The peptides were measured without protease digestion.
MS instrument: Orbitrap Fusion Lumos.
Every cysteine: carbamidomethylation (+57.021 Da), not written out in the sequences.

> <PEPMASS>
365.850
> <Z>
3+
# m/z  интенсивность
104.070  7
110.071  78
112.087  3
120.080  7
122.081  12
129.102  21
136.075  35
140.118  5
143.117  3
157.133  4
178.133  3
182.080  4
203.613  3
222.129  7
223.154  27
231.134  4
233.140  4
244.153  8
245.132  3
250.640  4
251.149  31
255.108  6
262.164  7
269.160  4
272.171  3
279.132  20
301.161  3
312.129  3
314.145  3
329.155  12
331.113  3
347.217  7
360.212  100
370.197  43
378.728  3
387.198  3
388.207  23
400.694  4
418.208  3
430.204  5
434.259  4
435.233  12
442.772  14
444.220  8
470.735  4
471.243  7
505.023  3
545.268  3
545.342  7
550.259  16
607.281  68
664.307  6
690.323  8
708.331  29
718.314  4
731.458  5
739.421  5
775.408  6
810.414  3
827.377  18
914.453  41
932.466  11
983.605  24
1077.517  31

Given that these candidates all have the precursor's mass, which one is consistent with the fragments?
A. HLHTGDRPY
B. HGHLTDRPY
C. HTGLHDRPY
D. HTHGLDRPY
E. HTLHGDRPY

Select A (HLHTGDRPY). The number of matched b and y ions is 10 for A, 5 for B, 5 for C, 5 for D and 7 for E.

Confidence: 99%
Assigned peaks: y(1)+ = 182.080; y(2)+ = 279.132; y(3)+ = 435.233; y(4)+ = 550.259; y(5)+ = 607.281; y(6)+ = 708.331; b(2)+ = 251.149; b(3)+ = 388.207; b(4)++ = 245.132; b(8)+ = 914.453; y(3)-NH3+ = 418.208; y(6)-H2O+ = 690.323; y(7)-H2O+ = 827.377; y(8)-H2O++ = 470.735; b(2)-H2O+ = 233.140; b(3)-H2O+ = 370.197; b(4)-H2O+ = 471.243; b(7)-NH3++ = 400.694; a(2)+ = 223.154; a(3)+ = 360.212; int. GDR = 329.155; int. TGDR = 430.204; imm H = 110.071; imm R-NH3 = 112.087; imm Y = 136.075